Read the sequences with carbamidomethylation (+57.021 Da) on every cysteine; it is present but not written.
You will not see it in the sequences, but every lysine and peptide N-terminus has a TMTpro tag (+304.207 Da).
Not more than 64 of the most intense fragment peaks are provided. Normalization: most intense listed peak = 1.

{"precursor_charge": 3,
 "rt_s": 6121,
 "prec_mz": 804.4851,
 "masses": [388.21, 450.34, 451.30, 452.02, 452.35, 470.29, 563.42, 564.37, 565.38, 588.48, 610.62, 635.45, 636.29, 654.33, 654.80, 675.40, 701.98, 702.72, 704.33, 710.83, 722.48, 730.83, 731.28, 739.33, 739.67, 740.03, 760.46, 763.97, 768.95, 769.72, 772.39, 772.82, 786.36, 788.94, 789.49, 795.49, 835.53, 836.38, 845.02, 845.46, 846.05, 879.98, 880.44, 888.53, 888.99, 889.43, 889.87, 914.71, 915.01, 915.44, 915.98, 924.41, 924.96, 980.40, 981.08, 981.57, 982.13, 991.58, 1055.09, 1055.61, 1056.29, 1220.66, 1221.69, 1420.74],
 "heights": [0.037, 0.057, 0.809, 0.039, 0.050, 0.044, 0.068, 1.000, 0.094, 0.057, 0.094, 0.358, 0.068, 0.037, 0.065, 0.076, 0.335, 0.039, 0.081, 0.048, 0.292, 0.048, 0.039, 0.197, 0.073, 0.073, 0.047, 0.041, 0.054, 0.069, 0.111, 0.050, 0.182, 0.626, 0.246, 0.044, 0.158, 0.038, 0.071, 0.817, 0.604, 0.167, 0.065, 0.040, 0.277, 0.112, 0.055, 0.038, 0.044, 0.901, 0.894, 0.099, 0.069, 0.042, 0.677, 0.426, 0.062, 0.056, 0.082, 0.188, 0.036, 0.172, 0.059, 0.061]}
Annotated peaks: y1 451.30 | y2 564.37 | y2 isotope 565.38 | b3 588.48 | b9++ 610.62 | y3 635.45 | y3 isotope 636.29 | b10++ 654.33 | b4 675.40 | b11-H2O++ 701.98 | b11++ 710.83 | y4 722.48 | b12++ or y12++ 739.33 | b5 772.39 | b13++ 788.94 | y5 835.53 | y5 isotope 836.38 | b14++ 845.46 | b15-H2O++ 879.98 | b15++ 888.99 | b16-H2O++ 915.44 | b16++ 924.41 | b17++ 981.08 | y7 991.58 | b9 1220.66 | b9 isotope 1221.69 | b11 1420.74
ID: AVLSPYDGISIGVISALK
Assignment confidence: confident
Mods: only the fixed ones
Molecular formula: C99[13C]14H189N21[15N]4O31
Matched intensity: 64%
From protein: L-arabinose-binding periplasmic protein AraF (KY5_6804c, A0A291QJR7)
Precursor neutral mass: 2410.433 Da
Specificity: one end was not made by the enzyme

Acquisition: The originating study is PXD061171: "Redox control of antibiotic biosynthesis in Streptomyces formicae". Source species: Streptomyces formicae. Experimental condition: material: whole-cell biomass; medium: SFM agar; time: 5 days growth. Proteins were proteolysed with trypsin. Acquired on Orbitrap Eclipse with CID. MS2 resolution: low (0.5 m/z tolerance).